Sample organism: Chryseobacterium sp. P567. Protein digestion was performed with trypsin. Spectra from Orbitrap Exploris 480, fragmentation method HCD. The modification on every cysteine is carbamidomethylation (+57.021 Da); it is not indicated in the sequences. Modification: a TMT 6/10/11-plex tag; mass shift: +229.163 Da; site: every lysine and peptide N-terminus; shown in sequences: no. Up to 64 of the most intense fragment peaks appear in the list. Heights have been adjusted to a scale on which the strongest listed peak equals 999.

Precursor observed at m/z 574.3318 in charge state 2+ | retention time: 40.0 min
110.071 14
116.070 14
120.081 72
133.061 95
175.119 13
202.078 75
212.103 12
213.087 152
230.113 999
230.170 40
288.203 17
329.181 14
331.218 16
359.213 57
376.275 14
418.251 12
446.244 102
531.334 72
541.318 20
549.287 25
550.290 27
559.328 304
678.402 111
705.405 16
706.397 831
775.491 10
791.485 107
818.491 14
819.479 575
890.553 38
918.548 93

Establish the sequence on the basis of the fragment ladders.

Converting the precursor at m/z 574.3318 (2+) to neutral mass gives 1146.649 Da.

y series, C-terminal end first, starting from the mass of water plus a proton (19.018):
y1 133.061: +114.043 = N
y2 230.113: +97.052 = P
y3 329.181: +99.068 = V
Between the last y ion and the whole peptide (MH+): 818.48 = an unread stretch

b series, N-terminal end first, starting from the mass of a proton (1.007):
b1 359.213: +358.206 = E with the terminal +229.16
b2 446.244: +87.031 = S
b3 559.328: +113.084 = L/I
b4 706.397: +147.069 = F
b5 819.479: +113.082 = L/I
b6 918.548: +99.069 = V
Gap from the last b ion to MH+ - H2O: 211.10 = a gap that could be N + P

The peptide matched here is ESLFLVPN; its mass is calculated as 1146.649 Da. Caveat: nothing in these steps tells L from I.

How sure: very high, 99%
Explained peaks:
120.08	Imm-F
133.06	y1
212.10	y2-H2O
213.09	y2-NH3
230.11	y2
230.17	cleaved tag
329.18	y3
331.22	a1
359.21	b1
418.25	a2
446.24	b2
531.33	a3
541.32	b3-H2O
559.33	b3
678.40	a4
706.40	b4
791.49	a5
819.48	b5
890.55	a6
918.55	b6